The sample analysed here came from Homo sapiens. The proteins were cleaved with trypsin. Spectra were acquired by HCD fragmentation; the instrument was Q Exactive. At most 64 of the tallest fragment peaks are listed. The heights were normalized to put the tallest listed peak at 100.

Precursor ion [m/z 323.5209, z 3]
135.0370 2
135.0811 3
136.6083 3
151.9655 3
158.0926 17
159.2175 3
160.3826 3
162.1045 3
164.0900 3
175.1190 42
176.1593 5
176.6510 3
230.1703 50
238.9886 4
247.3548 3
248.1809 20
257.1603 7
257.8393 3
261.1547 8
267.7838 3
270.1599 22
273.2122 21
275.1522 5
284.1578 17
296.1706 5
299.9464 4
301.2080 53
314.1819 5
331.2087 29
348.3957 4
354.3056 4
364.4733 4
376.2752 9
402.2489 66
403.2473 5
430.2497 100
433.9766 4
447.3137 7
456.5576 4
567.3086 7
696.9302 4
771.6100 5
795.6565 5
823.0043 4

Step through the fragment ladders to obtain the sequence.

A neutral mass of 967.541 Da follows from the precursor at m/z 323.5209 with charge 3+.

Series: y; read from: C-terminus; start: water plus a proton (19.018):
y1 175.1190: +156.1012 = R
y? 331.2087: +156.0897 = possibly R, or G + V
y? 402.2489: +71.0402 = A
Beyond the last y ion, up to the whole peptide (MH+): 566.30 = residues left unassigned

b ladder (N-terminus first), start = proton (1.007):
b1 301.2080: +300.2007 = A with the terminal +229.16
b2 430.2497: +129.0417 = E
b3 567.3086: +137.0589 = H

Together the steps give [+229.1629]-AEHA[156.0897 Da]R, with each open stretch written as its mass.

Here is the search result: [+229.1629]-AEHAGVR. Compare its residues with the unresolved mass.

156.0897 = GV (calculated 156.090)
Whole peptide: calculated 967.540 Da, measured 967.541.

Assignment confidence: 0.98
Annotation:
| m/z | ion |
|---|---|
| 158.0926 | y1-NH3 |
| 175.1190 | y1 |
| 230.1703 | cleaved tag |
| 257.1603 | y2-NH3 |
| 273.2122 | a1 |
| 275.1522 | b3-H2O++ |
| 284.1578 | b3++ |
| 301.2080 | b1 |
| 314.1819 | y3-NH3 |
| 331.2087 | y3 |
| 402.2489 | y4 |
| 430.2497 | b2 |
| 567.3086 | b3 |